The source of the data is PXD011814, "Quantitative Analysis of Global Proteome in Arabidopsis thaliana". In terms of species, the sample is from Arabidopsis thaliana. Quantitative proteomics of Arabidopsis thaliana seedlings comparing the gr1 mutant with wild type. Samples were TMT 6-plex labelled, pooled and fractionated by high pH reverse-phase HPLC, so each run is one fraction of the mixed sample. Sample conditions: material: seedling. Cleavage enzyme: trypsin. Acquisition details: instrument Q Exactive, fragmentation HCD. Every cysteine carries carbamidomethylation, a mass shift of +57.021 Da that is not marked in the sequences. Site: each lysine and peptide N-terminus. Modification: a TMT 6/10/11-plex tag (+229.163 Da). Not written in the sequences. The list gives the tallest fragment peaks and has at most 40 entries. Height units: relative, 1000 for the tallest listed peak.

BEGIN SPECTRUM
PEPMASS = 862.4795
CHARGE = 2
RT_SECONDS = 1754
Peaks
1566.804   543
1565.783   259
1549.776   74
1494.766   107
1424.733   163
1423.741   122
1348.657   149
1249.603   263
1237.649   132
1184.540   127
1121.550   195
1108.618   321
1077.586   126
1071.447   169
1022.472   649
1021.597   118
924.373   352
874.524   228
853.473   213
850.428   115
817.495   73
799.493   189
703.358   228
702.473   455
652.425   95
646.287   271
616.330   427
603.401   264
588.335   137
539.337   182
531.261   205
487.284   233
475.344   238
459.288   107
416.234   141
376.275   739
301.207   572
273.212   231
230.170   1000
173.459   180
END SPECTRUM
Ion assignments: 376.28 = y1, 475.34 = y2, 603.40 = y3, 702.47 = y4, 817.50 = y5, 874.52 = y6, 1021.60 = y7, 1108.62 = y8, 1237.65 = y9, 1423.74 = y10, 301.21 = b1, 487.28 = b2, 616.33 = b3, 703.36 = b4, 850.43 = b5, 1022.47 = b7, 1121.55 = b8, 1249.60 = b9, 1348.66 = b10, 799.49 = y5-H2O, 273.21 = a1, 459.29 = a2, 588.34 = a3, 853.47 = precursor-H2O++, 230.17 = cleaved tag, 1424.73 = y10 isotope
Peptide matches: {"AWESFGDVQVK": "highly likely, 90%"}
Chemical formula: C74[13C]8H124N16[15N]2O22
Monoisotopic mass: 1722.9347 Da
Error: +5.7 ppm
Protein: Succinate dehydrogenase [ubiquinone] flavoprotein subunit 1, mitochondrial (SDH1-1, O82663)
Taxon: Arabidopsis thaliana
Neutral mass: 1722.944 Da
Order not shown by the fragments: none